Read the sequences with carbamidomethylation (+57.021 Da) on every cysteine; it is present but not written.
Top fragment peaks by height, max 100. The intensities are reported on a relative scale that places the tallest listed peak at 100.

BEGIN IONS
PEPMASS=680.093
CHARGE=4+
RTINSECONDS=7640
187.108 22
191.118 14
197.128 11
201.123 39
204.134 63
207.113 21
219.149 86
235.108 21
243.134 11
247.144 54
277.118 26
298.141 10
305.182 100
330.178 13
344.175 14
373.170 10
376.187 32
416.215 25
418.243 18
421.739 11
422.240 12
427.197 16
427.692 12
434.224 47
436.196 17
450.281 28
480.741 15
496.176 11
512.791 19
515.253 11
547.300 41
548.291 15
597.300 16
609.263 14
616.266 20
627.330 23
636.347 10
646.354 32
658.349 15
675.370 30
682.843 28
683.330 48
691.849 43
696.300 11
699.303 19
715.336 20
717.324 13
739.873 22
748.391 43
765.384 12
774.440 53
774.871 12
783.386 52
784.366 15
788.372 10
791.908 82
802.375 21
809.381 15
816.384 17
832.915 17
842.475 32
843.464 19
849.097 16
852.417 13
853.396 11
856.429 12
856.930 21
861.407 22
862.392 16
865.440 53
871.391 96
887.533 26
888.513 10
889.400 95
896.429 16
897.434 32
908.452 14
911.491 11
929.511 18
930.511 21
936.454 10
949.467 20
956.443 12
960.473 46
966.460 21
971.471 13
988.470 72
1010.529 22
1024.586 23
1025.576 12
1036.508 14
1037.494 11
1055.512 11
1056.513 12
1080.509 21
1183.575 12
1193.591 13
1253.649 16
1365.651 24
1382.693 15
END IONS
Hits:
1) TADGRDVSSVFSIENDHLVQIETGK 99%
Modified residues: none; Formula: C115H185N33O43; Backbone bonds with an ion: 16 of 24; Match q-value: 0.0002; Protein: Fatty acid-binding protein homolog 9 (lbp-9, Q965W1); Location: 92-116; Species: Caenorhabditis elegans; Precursor neutral mass: 2716.343 Da
Peak labels:
- 305.182: y3
- 871.391: b9-H2O
- 889.400: b9
- 791.908: y14(2+)
- 988.470: b10
- 204.134: y2
- 865.440: y15(2+)
- 774.440: y7
- 783.386: y14-NH3(2+)
- 683.330: y12-NH3(2+)
- 434.224: y4
- 960.473: a10
- 691.849: y12(2+)
- 748.391: y13(2+)
- 201.123: int. SI
- 675.370: y6
- 682.843: y12-H2O(2+)
- 416.215: y4-H2O
- 1365.651: y12-NH3
- 1024.586: y9
- 627.330: y11(2+)
- 187.108: y2-NH3
- 739.873: y13-NH3(2+)
- 861.407: a9
- 856.930: y15-NH3(2+)
- 802.375: b8
- 207.113: int. FS-CO
- 235.108: int. FS
- 616.266: b6
- 715.336: b7
- 512.791: y9(2+)
- 436.196: b9-H2O(2+)
- 849.097: y23(3+)
- 1253.649: y11
- 658.349: y6-NH3
- 784.366: b8-H2O
- 1382.693: y12
- 856.429: y15-H2O(2+)
- 496.176: int. ENDH
- 243.134: int. IE
Likely co-fragmented peptide: VFEVSLGDLNNSEADFRK, charge 3, m/z 680.67; its peaks: b2 247.144, b3 376.187, y3 450.281, y5 636.347, y7 852.417, y8 966.460, y9 1080.509, y10 1193.591

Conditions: The study covers Caenorhabditis elegans and Homo sapiens. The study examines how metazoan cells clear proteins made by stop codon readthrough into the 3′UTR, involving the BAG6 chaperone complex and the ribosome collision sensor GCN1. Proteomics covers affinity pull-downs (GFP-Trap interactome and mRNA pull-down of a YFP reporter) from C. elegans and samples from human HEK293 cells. Cleavage enzyme: trypsin. Instrument = Q Exactive HF; fragmentation = HCD.